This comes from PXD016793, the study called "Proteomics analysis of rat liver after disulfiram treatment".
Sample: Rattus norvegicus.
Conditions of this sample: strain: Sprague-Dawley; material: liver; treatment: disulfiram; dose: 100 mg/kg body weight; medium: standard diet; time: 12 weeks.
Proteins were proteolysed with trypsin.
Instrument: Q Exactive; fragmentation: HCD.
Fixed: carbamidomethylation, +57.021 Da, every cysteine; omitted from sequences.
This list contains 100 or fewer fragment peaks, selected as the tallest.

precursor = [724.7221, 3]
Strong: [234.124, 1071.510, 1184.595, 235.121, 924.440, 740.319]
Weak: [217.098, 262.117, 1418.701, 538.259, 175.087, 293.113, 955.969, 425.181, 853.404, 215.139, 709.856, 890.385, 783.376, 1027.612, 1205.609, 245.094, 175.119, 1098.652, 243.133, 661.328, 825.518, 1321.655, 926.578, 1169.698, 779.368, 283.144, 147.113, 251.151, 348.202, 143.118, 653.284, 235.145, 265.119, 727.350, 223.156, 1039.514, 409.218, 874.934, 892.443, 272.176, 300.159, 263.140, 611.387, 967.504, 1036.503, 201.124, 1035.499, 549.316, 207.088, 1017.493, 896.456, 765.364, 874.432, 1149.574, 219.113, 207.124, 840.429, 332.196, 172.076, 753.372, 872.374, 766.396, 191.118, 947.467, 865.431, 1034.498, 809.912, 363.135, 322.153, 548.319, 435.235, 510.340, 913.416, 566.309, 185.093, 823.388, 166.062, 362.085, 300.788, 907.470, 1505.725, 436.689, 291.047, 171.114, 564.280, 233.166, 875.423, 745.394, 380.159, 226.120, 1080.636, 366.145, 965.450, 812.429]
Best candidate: H[Oxidation]CLTFASGLAATTTITHLLK, probability 35%
Ion assignments: [(890.385, "b8"), (1027.612, "y9"), (1098.652, "y10"), (825.518, "y7"), (1169.698, "y11"), (147.113, "y1"), (611.387, "y5"), (872.374, "b8-H2O"), (510.340, "y4"), (436.689, "b8-H2O(2+)"), (1080.636, "y10-H2O")]